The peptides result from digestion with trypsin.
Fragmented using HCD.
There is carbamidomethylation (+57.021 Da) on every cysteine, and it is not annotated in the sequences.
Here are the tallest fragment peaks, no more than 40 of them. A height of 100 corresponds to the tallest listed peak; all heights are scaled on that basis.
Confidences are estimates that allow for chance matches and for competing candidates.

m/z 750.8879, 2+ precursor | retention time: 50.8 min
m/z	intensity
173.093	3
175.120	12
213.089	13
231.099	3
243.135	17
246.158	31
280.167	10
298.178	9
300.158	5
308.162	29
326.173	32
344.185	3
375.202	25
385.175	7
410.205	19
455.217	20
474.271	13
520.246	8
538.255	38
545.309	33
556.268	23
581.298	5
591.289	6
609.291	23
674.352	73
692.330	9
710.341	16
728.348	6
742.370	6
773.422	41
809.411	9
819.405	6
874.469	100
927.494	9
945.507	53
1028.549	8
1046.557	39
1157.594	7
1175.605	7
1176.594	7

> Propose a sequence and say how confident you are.
(pyro)-QTIETATVEAVEAR
Est. probability: 0.99

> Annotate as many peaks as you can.
173.093 int(TA)
175.120 y1
213.089 b2
231.099 int(ET)
243.135 int(IE)
246.158 y2
298.178 a3
300.158 int(VEA)
308.162 b3-18
326.173 b3
344.185 int(TIE)
375.202 y3
455.217 b4
474.271 y4
538.255 b5-18
545.309 y5
556.268 b5
609.291 b6-18
674.352 y6
710.341 b7-18
728.348 b7
742.370 precursor-17^2+
773.422 y7
809.411 b8-18
874.469 y8
927.494 y9-18
945.507 y9
1028.549 y10-18
1046.557 y10
1157.594 y11-18
1175.605 y11

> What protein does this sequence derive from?
Serine/threonine-protein phosphatase 2B catalytic subunit gamma isoform (PPP3CC, P48454), residues 436 to 449.